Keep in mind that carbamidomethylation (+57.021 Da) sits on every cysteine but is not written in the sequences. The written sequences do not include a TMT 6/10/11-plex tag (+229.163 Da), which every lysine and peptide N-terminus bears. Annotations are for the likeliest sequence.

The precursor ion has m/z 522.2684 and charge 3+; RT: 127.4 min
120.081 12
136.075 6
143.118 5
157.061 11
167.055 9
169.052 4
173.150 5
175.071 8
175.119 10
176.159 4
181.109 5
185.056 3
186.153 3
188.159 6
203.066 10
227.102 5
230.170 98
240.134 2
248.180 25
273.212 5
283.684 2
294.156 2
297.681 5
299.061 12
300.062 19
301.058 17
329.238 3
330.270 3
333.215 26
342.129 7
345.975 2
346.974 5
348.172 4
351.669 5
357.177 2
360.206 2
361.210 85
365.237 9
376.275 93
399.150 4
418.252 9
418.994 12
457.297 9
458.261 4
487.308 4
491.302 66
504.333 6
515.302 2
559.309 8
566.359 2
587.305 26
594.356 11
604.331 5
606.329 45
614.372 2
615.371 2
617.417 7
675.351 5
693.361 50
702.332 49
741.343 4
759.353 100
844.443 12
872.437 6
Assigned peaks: 175.07 [int. SD-CO], 185.06 [int. SD-H2O], 203.07 [int. SD], 227.10 [int. PE], 230.17 [tag ion], 333.22 [a1], 342.13 [int. PED], 361.21 [b1], 376.28 [y1], 399.15 [int. PEDG], 458.26 [b2], 491.30 [y2], 559.31 [a3], 587.31 [b3], 606.33 [y3], 675.35 [y4-H2O], 693.36 [y4], 702.33 [b4], 741.34 [b5-H2O], 759.35 [b5], 844.44 [a6], 872.44 [b6]
First choice: MPEDGLSDDK - 99%
Mods: only the fixed ones; Molecular formula: C60[13C]8H111N13[15N]2O24S; Monoisotopic mass: 1563.7856 Da; Intensity explained: 72%; Bonds covered: 9 of 9; Source protein: Caldesmon (CALD1, Q05682); Precursor neutral mass: 1563.783 Da; Order not shown by the fragments: none

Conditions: Species sampled: Homo sapiens. Sample conditions: material: lung tissue; clinical group: never-smoker lung adenocarcinoma without EGFR or ALK alteration; extract: tryptic peptides, high-pH reversed-phase fraction, global proteome; fraction: 17. The proteins were cleaved with trypsin. The mass spectrometer used was Q Exactive, with HCD as the fragmentation method.